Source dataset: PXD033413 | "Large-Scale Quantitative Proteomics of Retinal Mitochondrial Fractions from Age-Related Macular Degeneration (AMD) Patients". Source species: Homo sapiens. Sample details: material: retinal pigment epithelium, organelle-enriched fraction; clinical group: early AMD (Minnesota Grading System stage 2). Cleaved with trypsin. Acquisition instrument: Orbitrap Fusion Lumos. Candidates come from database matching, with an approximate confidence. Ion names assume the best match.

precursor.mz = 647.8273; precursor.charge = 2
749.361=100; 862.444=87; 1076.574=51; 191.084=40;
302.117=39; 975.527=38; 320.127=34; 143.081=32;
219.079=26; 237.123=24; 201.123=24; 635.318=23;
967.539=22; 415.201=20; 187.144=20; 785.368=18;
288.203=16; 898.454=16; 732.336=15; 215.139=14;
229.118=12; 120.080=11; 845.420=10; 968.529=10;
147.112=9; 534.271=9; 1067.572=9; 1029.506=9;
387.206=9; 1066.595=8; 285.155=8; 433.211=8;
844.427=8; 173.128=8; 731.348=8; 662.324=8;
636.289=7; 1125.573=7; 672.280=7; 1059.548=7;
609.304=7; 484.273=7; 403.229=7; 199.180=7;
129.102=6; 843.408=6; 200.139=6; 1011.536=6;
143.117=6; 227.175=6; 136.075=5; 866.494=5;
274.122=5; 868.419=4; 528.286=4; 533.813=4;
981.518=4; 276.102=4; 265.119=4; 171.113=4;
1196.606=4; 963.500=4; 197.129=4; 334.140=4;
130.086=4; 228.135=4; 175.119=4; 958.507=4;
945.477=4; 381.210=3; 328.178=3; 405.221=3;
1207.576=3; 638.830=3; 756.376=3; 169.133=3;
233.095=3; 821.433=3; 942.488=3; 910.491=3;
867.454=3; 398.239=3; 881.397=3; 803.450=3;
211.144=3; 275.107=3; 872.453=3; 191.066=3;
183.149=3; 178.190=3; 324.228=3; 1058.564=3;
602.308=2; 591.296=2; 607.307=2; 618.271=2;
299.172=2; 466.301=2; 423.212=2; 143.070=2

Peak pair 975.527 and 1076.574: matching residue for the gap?
Delta = 101.047; match: threonine (T) (residue mass 101.048).

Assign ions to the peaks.
187.14 = internal-TL-CO, 191.08 = a2, 197.13 = internal-TL-H2O, 199.18 = internal-LL-CO, 200.14 = internal-LN-CO, 215.14 = internal-TL, 219.08 = b2, 227.18 = internal-LL, 228.14 = internal-LN, 233.10 = internal-MT, 288.20 = y2, 302.12 = b3-H2O, 320.13 = b3, 403.23 = y3, 415.20 = b4-H2O, 423.21 = y7-NH3++, 433.21 = b4, 528.29 = b5-H2O, 534.27 = y4, 635.32 = y5, 731.35 = y6-H2O, 732.34 = y6-NH3, 749.36 = y6, 844.43 = y7-H2O, 845.42 = y7-NH3, 862.44 = y7, 958.51 = y8-NH3, 975.53 = y8, 1058.56 = y9-H2O, 1059.55 = y9-NH3, 1076.57 = y9

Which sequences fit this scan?
1) SMTLLNTMDRI (prob. 99%)

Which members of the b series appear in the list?
b2, b3 and b4.

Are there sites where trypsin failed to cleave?
1 missed, following R10.